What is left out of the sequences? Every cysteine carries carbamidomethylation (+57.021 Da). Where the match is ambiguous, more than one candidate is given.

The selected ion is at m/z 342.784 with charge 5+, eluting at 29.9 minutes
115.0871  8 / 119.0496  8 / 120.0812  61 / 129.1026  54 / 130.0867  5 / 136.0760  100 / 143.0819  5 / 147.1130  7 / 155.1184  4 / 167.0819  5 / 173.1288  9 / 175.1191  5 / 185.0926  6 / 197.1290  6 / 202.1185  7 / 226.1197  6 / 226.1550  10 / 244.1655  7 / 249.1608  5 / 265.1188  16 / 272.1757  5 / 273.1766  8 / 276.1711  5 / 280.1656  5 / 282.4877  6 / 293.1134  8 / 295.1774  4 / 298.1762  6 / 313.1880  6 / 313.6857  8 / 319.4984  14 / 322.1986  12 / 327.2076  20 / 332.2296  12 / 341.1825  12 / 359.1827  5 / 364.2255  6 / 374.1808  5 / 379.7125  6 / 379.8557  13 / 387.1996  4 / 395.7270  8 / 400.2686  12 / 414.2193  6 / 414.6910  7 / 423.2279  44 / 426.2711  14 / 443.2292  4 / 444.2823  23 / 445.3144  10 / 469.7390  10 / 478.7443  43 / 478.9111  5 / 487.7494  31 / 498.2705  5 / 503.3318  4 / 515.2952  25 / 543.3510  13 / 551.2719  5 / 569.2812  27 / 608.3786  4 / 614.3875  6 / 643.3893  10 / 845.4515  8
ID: FKPSLYESDKDRPK (confidence 99%)
Mods: none | Chemical formula: C77H120N20O24 | Monoisotopic mass: 1708.8784 Da | Share of listed intensity explained: 71% | Protein match: Alsin (ALS2, Q96Q42) | Location: 1264-1277 | Taxon: Homo sapiens
Assignments: y1 +K 147.11, y2 +P 244.17, y3 +R 400.27, y4 +D 515.30, y5 +K 643.39, y5(2+) 322.20, y6(2+) +D 379.71, y7 +S 845.45, y7(2+) 423.23, y7(3+) 282.49, y8(2+) +E 487.75, y9(2+) +Y 569.28, y9(3+) 379.86, y12(3+) +PSL 478.91, b2 +FK 276.17, y1-H2O 129.10, y1-NH3 130.09, y2-H2O 226.16, y4-NH3 498.27, y5-NH3(2+) 313.69, y7-H2O(2+) 414.22, y8-H2O(2+) 478.74, b4-NH3 443.23, int. PS-H2O 167.08, int. PS 185.09, int. YE-CO 265.12, int. PSL-H2O 280.17, int. YE 293.11, int. KPS-H2O 295.18, int. PSL 298.18, int. KPS 313.19, int. KPSL 426.27, imm. F 120.08, imm. Y 136.08

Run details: The sample was taken from Homo sapiens. The fragmentation method was HCD.